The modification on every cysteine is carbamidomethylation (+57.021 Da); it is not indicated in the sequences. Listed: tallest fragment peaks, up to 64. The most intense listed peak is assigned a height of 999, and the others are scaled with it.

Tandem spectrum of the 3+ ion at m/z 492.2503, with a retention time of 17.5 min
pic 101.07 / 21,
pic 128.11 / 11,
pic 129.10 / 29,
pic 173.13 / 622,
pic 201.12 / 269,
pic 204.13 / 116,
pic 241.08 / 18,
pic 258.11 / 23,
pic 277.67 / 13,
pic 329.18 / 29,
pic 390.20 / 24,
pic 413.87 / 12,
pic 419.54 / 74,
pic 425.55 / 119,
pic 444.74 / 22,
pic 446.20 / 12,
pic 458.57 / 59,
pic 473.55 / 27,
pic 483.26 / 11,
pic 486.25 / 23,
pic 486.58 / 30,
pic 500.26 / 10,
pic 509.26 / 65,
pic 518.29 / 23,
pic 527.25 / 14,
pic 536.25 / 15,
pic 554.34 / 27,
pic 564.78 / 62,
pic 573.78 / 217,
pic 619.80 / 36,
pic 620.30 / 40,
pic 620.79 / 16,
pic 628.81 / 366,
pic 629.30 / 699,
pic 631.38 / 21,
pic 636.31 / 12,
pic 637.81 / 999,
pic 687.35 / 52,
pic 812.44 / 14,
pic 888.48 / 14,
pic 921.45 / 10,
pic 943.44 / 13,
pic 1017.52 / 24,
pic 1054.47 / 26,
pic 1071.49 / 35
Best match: TVQEEEQLKADGK
Conf.: firm, 99%
Elemental formula: C61H103N17O25
Error: -1.4 ppm
Backbone bonds with an ion: 9 of 12
Order not shown by the fragments: E6-Q7, A10-D11, G12-K13
Peak annotations: 101.07 is immonium Q | 129.10 is y1-H2O | 173.13 is a2 | 201.12 is b2 | 204.13 is y2 | 258.11 is QE internal | 329.18 is b3 | 390.20 is y4 | 425.55 is y11^3 | 444.74 is y8^2 | 458.57 is y12^3 | 486.25 is precursor-H2O^3 | 486.58 is precursor-H2O^3 13C | 500.26 is y9-H2O^2 | 509.26 is y9^2 | 518.29 is y5 | 564.78 is y10-H2O^2 | 573.78 is y10^2 | 628.81 is y11-H2O^2 | 629.30 is y11-NH3^2 | 631.38 is y6 | 636.31 is b11^2 | 637.81 is y11^2 | 687.35 is y12^2 | 888.48 is y8 | 1017.52 is y9

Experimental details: The sample: run type: standard. Fragmented by HCD. The sample consists of synthetic peptides.